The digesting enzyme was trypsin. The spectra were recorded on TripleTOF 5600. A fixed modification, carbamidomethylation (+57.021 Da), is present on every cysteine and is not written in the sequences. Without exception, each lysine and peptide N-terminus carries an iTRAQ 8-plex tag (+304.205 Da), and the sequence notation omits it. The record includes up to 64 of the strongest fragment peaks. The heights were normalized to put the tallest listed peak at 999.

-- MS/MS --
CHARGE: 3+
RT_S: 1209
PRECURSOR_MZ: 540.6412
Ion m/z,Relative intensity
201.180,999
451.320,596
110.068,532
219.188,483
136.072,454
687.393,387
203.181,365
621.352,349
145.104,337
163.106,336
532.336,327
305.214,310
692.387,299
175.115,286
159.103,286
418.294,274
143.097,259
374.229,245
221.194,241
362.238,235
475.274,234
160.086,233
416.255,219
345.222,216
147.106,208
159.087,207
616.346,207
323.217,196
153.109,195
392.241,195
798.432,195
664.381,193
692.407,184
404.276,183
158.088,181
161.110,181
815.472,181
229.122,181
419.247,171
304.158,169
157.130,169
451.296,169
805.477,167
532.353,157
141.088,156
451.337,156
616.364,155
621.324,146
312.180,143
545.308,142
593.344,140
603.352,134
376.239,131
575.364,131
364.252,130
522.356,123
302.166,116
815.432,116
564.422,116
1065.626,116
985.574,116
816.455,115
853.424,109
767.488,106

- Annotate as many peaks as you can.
  - cleaved tag, 305.21
- y3, 345.22
- a1, 364.25
- b1, 392.24
- y4, 416.26
- b2-H2O, 475.27
- y5, 545.31
- b3-H2O, 603.35
- y6, 616.35
- b3, 621.35
- b4, 692.39
- b5, 805.48
- y8, 815.43

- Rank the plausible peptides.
  STQALQAAEAGIR
P(correct): 99%
Close rivals: none